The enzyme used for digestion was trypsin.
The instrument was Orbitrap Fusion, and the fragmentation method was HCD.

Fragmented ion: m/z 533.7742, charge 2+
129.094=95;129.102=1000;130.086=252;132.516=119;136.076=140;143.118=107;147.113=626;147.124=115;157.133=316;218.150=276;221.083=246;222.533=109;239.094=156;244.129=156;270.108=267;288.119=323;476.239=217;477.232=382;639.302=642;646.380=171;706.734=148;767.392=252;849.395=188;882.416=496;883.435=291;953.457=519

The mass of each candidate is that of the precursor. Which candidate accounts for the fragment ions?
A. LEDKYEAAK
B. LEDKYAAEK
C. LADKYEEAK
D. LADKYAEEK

Result: C, LADKYEEAK. Totals of matched b and y ions: 5 for A, 3 for B, 9 for C and 7 for D.

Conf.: 0.99
Assignments: 129.102 [y1-H2O], 639.302 [y5], 147.113 [y1], 953.457 [y8], 882.416 [y7], 477.232 [y8++], 157.133 [a2], 218.150 [y2], 130.086 [y1-NH3], 767.392 [y6], 476.239 [y4], 849.395 [b7], 244.129 [internal DK], 136.076 [imm. Y]